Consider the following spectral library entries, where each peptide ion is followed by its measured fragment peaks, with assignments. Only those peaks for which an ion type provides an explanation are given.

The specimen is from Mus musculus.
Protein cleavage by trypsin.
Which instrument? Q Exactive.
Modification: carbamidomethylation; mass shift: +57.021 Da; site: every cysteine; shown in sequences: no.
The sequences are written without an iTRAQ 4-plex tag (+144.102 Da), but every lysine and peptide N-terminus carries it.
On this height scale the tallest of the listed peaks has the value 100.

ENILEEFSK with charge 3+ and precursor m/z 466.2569
<pre>
102.055 23 = E immonium,
120.081 75 = F immonium,
145.108 24 = whole tag,
199.181 3 = int IL-CO,
215.138 5 = int LE-CO,
227.175 4 = int IL,
241.081 7 = int EE-H2O,
243.135 6 = int LE,
259.091 5 = int EE,
274.153 12 = b1,
291.214 91 = y1,
360.235 6 = y2-H2O,
378.247 92 = y2,
388.194 77 = b2,
460.250 5 = precursor-H2O^3+,
473.284 60 = a3,
501.279 100 = b3,
525.316 36 = y3,
586.369 5 = a4,
614.362 29 = b4,
636.347 12 = y4-H2O,
654.359 11 = y4,
743.409 19 = b5,
765.386 6 = y5-H2O,
783.401 7 = y5
</pre>
Assignment confidence: 0.99

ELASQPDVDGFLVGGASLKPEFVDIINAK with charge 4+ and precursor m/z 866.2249
<pre>
120.081 72 = F immonium,
145.108 21 = whole tag,
185.092 4 = int PD-CO,
213.087 32 = int PD,
215.103 3 = int DV,
227.103 9 = int PE,
246.157 4 = a1,
272.124 4 = int VDG,
274.152 12 = b1,
291.215 37 = y1,
312.155 9 = int PDV,
320.124 7 = int DGF,
362.252 31 = y2,
370.257 8 = int KP,
374.170 10 = int PEF,
386.288 4 = int LK,
387.236 17 = b2,
427.182 24 = int PDVD,
458.273 45 = b3,
473.239 4 = int PEFV,
473.321 10 = int SLK,
476.295 50 = y3,
484.204 16 = int PDVDG,
527.296 23 = b4-H2O,
544.359 3 = int ASLK,
545.305 22 = b4,
588.266 18 = int PEFVD,
589.379 31 = y4,
631.272 3 = int PDVDGF,
645.369 11 = y10^2+,
655.354 59 = b5-H2O,
673.364 100 = b5,
701.351 6 = int PEFVDI,
702.464 20 = y5,
781.463 13 = y11^2+,
817.491 15 = y6,
838.004 3 = y12^2+,
868.418 4 = b7-NH3,
881.522 8 = y13^2+,
885.443 37 = b7,
916.561 6 = y7,
917.040 3 = y14^2+,
945.552 11 = y15^2+,
965.556 4 = y16-NH3^2+,
974.062 28 = y16^2+,
984.512 14 = b8,
1023.595 12 = y17^2+,
1063.628 7 = y8,
1099.537 9 = b9,
1156.561 40 = b10,
1272.701 5 = y10-NH3,
1275.634 5 = a11,
1289.723 39 = y10,
1303.629 13 = b11
</pre>
Assignment confidence: 0.99

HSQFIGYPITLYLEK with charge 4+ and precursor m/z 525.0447
<pre>
110.071 4 = H immonium,
120.081 18 = F immonium,
136.076 100 = Y immonium,
145.108 9 = whole tag,
183.149 26 = int PI-CO,
187.144 8 = int IT-CO,
211.144 12 = int PI,
215.139 9 = int IT,
249.134 5 = b3^2+,
249.160 14 = int LY-CO,
267.174 2 = y3^2+,
277.155 5 = int LY,
282.168 4 = b1,
291.215 67 = y1,
294.181 44 = int PIT-H2O,
312.192 17 = int PIT,
322.667 7 = b4^2+,
369.201 3 = b2,
379.209 4 = b5^2+,
402.247 27 = y2-H2O,
407.720 23 = b6^2+,
420.258 56 = y2,
425.278 2 = int PITL,
469.265 2 = a3,
475.255 11 = int YPIT,
479.249 3 = b3-H2O,
489.252 10 = b7^2+,
497.260 18 = b3,
533.342 50 = y3,
537.778 4 = b8^2+,
616.333 10 = a4,
644.328 33 = b4,
696.406 34 = y4,
729.417 3 = a5,
757.412 17 = b5,
809.490 8 = y5,
814.434 62 = b6,
910.537 11 = y6,
949.502 17 = a7,
977.497 43 = b7
</pre>
Assignment confidence: 0.99